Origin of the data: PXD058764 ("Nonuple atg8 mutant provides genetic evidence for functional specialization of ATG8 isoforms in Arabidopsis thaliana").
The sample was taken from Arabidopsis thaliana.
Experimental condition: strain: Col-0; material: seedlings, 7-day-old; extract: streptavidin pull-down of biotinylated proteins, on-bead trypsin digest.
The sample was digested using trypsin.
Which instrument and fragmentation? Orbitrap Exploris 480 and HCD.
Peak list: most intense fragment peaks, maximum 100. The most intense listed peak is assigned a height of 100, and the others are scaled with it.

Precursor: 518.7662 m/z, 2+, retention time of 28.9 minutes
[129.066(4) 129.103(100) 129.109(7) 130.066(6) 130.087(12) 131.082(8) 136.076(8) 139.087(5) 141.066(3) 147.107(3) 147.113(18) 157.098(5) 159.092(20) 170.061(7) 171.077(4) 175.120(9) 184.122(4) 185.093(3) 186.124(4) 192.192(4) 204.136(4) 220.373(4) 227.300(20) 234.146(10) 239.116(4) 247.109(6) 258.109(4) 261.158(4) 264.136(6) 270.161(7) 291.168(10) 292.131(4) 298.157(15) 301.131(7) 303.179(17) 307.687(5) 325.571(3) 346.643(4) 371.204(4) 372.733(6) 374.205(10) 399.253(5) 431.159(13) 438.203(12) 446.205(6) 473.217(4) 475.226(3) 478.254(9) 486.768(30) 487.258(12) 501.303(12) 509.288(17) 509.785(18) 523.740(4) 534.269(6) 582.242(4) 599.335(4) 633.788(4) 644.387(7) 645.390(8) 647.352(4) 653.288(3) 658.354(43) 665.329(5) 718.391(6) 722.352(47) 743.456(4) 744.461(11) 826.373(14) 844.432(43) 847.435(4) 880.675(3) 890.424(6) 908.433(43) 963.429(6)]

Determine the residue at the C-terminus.
K, that is, lysine.

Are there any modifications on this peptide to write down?
Yes, it bears oxidation on M7.

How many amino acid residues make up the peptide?
10 residues long.

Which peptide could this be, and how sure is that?
KWGGGIM[Oxidation]GSK [0.99]

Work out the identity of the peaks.
y1-H2O at 129.103 | y1-NH3 at 130.087 | y1 at 147.113 | imm. W at 159.092 | y2 at 234.146 | y3 at 291.168 | b2-NH3 at 298.157 | internal WGG at 301.131 | y4-CH4SO at 374.205 | y4 at 438.203 | y9-NH3 2+ at 446.205 | precursor-CH4SO 2+ at 486.768 | b6 at 599.335 | y8-CH4SO at 658.354 | y7 at 665.329 | y8 at 722.352 | y9-CH4SO at 844.432 | b9 at 890.424 | y9 at 908.433

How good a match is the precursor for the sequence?
The expected m/z is 518.7659, making the error +0.7 ppm.

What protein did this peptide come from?
Large ribosomal subunit protein eL8z (RPL7AA, P49692), residues 227 to 236; it is shared, with other genes numbering 5.